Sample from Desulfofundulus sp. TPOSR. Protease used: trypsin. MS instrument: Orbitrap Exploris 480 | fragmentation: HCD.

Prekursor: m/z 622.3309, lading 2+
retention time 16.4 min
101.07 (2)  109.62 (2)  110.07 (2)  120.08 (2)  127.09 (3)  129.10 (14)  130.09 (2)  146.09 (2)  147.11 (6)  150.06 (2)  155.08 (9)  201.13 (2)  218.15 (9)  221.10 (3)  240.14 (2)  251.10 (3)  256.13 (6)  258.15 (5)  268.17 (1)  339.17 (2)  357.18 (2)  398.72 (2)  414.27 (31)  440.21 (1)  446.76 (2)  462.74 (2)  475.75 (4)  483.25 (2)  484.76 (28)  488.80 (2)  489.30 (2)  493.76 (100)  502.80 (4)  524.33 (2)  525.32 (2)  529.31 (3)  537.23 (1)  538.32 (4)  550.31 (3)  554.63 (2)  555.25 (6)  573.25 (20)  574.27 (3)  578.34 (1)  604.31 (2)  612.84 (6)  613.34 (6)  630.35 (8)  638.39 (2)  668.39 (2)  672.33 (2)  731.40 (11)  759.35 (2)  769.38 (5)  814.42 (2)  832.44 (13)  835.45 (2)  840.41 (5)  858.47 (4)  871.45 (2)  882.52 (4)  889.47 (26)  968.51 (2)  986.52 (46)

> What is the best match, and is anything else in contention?
SGIPGTTTDPVAK
Confidence: strong, 90%

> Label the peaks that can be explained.
internal PG-CO 127.09, y1-H2O 129.10, y1-NH3 130.09, y1 147.11, internal PG 155.08, y2-NH3 201.13, y2 218.15, b3-H2O 240.14, internal PGT 256.13, b3 258.15, internal GIP 268.17, internal PGTT 357.18, y4 414.27, y10-H2O++ 484.76, y10++ 493.76, y11++ 550.31, internal PGTTTD 573.25, y6 630.35, y7 731.40, y8 832.44, y9 889.47, y10-H2O 968.51, y10 986.52

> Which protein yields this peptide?
Iron-only hydrogenase maturation protein HydF (SAMN02745219_01261, A0A1M6ENH9, Desulfofundulus thermosubterraneus), residues 40 to 52.

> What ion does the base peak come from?
The ion y10++ accounts for m/z 493.76: the last 10 residues (PGTTTDPVAK), charge 2+.

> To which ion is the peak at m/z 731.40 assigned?
That peak, m/z 731.40, is y7: the last 7 residues (TTDPVAK), charge 1+.